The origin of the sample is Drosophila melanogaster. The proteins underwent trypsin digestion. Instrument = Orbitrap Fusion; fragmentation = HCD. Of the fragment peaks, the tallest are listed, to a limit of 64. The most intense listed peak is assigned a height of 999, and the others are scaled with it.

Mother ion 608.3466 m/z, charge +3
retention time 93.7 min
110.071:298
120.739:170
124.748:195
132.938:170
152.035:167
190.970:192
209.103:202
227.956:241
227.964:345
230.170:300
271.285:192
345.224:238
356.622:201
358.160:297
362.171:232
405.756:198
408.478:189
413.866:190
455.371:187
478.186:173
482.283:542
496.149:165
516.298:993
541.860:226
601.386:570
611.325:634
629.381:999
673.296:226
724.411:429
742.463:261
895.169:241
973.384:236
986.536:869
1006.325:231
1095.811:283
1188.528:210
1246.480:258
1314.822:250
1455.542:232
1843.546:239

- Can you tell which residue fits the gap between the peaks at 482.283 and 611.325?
  The observed gap, 129.042, agrees with the residue mass of glutamate (E), 129.043.

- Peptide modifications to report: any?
  Yes, it bears a TMT 6/10/11-plex tag on the N-terminus.

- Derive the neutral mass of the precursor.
  1822.018 Da = 3 × (m/z − 1.00728).

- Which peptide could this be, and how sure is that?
  (tmt)-QTGILEDLLEHAVR - very high, 99%

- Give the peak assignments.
  110.071 is H immonium, 209.103 is int. HA, 230.170 is whole tag, 345.224 is y3, 358.160 is int. LED, 482.283 is y4, 516.298 is b3, 601.386 is a4, 611.325 is y5, 629.381 is b4, 724.411 is y6, 742.463 is b5, 986.536 is b7